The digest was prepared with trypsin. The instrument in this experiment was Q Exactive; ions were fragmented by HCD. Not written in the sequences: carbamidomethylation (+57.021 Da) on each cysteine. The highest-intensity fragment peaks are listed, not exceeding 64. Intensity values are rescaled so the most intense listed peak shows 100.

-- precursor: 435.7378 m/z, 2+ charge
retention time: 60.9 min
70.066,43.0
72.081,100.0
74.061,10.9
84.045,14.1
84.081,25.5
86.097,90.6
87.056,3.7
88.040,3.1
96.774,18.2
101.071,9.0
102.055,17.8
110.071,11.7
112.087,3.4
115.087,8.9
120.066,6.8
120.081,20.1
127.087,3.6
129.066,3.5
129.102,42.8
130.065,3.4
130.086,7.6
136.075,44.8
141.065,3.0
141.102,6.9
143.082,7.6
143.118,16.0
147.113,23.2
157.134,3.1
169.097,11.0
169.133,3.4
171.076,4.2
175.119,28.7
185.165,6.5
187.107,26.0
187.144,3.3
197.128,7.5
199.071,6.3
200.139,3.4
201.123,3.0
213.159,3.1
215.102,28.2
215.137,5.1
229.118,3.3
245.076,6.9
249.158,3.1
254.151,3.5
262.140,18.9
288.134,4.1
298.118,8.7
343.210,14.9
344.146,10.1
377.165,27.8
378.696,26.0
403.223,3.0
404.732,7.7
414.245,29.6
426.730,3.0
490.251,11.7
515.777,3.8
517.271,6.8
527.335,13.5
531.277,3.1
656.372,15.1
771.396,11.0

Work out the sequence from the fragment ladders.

The precursor's neutral mass is 869.461 Da, given m/z 435.7378 and charge 2+.

Stepping through the y ions from the C-terminus, beginning from water plus a proton (19.018):
y1 175.119: +156.101 = R
y3 343.210: +168.091 = possibly A + P
y4 414.245: +71.035 = A
y5 527.335: +113.090 = L/I
y6 656.372: +129.037 = E
y7 771.396: +115.024 = D
Taking the last y ion from MH+ leaves 99.07 = V

Beginning at a proton (1.007), read the b ions from the N-terminus:
b2 215.102: +214.095 = possibly D + V
b3 344.146: +129.044 = E

The steps fix VDELA(168.091 Da)R, where a mass stands for residues that they leave open. Mass does not tell L from I, so L stands for either.

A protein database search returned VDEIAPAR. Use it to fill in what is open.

The gap of 168.091 is PA, calculated 168.090.
Calculated mass 869.461 Da; observed 869.461 Da.

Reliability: almost certain, 99%
Annotation: 72.081 imm(V), 86.097 imm(L/I), 70.066 imm(P), 414.245 y4, 175.119 y1, 215.102 b2, 187.107 a2, 102.055 imm(E), 656.372 y6, 343.210 y3, 84.045 imm(E-H2O), 527.335 y5, 771.396 y7, 169.097 int(AP), 344.146 b3, 245.076 int(DE), 141.102 int(AP-CO), 112.087 imm(R-NH3), 88.040 imm(D), 426.730 precursor-H2O++